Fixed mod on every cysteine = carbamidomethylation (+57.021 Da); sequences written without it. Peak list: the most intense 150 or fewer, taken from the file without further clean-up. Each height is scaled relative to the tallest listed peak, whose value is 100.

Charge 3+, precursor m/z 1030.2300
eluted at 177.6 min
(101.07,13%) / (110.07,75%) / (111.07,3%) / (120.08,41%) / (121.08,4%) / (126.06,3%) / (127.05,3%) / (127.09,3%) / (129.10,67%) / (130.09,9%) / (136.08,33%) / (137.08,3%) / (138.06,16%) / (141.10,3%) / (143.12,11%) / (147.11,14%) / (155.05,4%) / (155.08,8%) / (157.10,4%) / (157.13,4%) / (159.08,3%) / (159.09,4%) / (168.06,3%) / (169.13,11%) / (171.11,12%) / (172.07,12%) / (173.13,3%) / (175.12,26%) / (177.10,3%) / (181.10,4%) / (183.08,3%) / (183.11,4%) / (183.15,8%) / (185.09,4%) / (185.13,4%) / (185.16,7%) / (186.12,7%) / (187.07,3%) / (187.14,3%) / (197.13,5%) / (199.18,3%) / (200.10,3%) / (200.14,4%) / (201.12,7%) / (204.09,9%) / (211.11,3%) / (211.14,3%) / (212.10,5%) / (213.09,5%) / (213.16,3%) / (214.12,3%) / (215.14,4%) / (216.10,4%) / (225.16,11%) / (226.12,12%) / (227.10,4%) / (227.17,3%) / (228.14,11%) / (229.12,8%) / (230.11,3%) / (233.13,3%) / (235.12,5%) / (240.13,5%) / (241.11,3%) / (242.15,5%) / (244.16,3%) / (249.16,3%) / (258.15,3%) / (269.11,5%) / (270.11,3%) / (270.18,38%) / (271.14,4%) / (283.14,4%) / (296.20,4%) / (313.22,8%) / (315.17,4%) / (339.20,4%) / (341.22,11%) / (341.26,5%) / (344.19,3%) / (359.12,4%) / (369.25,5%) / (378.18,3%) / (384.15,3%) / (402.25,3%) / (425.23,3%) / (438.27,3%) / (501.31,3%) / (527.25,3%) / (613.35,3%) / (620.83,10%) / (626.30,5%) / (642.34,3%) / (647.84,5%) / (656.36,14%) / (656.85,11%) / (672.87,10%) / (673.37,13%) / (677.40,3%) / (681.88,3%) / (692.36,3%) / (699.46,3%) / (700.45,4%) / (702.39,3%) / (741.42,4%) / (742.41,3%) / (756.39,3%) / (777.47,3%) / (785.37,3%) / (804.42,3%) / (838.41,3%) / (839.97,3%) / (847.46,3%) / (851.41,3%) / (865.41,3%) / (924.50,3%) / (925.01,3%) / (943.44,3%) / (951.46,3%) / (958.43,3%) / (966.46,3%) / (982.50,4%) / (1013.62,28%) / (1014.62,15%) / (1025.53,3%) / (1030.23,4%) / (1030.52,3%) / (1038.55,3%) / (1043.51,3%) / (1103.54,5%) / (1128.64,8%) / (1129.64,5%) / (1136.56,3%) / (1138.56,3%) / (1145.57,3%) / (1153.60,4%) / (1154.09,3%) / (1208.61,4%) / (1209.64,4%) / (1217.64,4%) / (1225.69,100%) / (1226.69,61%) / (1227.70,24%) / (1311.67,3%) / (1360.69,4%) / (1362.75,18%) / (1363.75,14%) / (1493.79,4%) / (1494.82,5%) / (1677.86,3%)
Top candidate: VGLVASQKNDLDAVALMHPDGSAVVVVLNR via the M+1 peak [0.80] or VGLVASQKN[+0.9840]DLDAVALMHPDGSAVVVVLNR [0.05]
The 1 Da shift has two readings: isotope or deamidation.
Matched peaks for the first candidate: 101.07 Q immonium, 110.07 H immonium, 111.07 H immonium isotope, 129.10 a2, 143.12 internal-GL-CO, 157.10 b2, 157.13 internal-AL-CO, 159.08 internal-AS, 171.11 internal-GL, 175.12 y1, 185.09 internal-PD-CO, 185.13 internal-AL, 185.16 internal-LV-CO, 187.07 internal-DA, 200.14 internal-LN-CO, 201.12 internal-DL-CO, 213.09 internal-PD, 213.16 internal-LV, 216.10 internal-SQ, 228.14 internal-LN, 229.12 internal-DL, 235.12 internal-HP, 240.13 internal-VAS-H2O, 241.11 internal-MH-CO, 242.15 internal-AVA, 258.15 internal-VAS, 269.11 internal-MH, 270.11 internal-PDG, 270.18 b3, 315.17 internal-GSAV, 341.22 internal-GLVA, 341.26 a4, 344.19 internal-SQK, 369.25 b4, 402.25 y3, 501.31 y4, 527.25 internal-PDGSAV, 613.35 y12++, 620.83 b12++, 647.84 b13-NH3++, 656.36 b13++, 672.87 y13-H2O++, 673.37 y13-NH3++, 681.88 y13++, 699.46 y6, 700.45 y6 isotope, 924.50 y18++, 1013.62 y10, 1014.62 y10 isotope, 1128.64 y11, 1129.64 y11 isotope, 1136.56 b23-H2O++, 1145.57 b23++, 1225.69 y12, 1226.69 y12 isotope, 1227.70 y12 2nd isotope, 1311.67 b13, 1362.75 y13, 1363.75 y13 isotope, 1493.79 y14, 1494.82 y29++

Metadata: The sample originates from Homo sapiens. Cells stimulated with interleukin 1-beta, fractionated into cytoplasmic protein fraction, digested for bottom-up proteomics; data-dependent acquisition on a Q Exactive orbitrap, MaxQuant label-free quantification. Protease used: trypsin. Frag. method: HCD.